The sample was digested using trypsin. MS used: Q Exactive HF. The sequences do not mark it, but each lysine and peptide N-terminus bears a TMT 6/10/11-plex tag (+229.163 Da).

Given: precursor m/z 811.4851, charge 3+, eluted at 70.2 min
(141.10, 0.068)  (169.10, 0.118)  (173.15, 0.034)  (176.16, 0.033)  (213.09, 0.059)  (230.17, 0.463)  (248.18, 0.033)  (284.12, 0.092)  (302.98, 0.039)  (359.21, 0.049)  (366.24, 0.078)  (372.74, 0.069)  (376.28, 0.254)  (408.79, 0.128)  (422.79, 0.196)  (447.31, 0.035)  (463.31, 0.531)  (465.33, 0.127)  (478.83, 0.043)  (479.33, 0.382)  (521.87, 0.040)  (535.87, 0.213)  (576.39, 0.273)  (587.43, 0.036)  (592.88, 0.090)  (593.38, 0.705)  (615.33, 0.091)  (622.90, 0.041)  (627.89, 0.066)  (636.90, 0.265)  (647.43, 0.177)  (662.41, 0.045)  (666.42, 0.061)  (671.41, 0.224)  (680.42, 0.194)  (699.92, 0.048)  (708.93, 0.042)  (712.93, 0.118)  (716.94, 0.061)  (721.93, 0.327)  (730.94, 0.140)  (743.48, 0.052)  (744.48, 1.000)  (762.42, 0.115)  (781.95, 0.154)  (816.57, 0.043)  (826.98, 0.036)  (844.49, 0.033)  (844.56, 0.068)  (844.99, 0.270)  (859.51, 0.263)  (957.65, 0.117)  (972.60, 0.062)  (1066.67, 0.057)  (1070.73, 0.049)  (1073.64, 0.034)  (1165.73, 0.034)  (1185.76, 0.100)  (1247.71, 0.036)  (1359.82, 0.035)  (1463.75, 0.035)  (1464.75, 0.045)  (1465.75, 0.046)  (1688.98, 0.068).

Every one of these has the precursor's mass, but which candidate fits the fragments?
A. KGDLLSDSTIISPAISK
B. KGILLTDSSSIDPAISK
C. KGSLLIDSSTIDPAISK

The answer is KGSLLIDSSTIDPAISK, option C.

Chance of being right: 99%
Explained peaks:
141.10,int PA-CO
169.10,int PA
213.09,int DP
230.17,tag ion
284.12,int DPA
366.24,b3^2
372.74,y5^2
376.28,y1
422.79,b4^2
463.31,y2
479.33,b5^2
535.87,b6^2
576.39,y3
587.43,b1
593.38,b7^2
627.89,b8-H2O^2
636.90,b8^2
647.43,y4
671.41,b9-H2O^2
680.42,b9^2
721.93,b10-H2O^2
730.94,b10^2
744.48,y5
816.57,a4
844.56,b4
844.99,b12^2
859.51,y6
957.65,b5
972.60,y7
1070.73,b6
1073.64,y8
1185.76,b7
1247.71,y10
1359.82,b9
1688.98,b12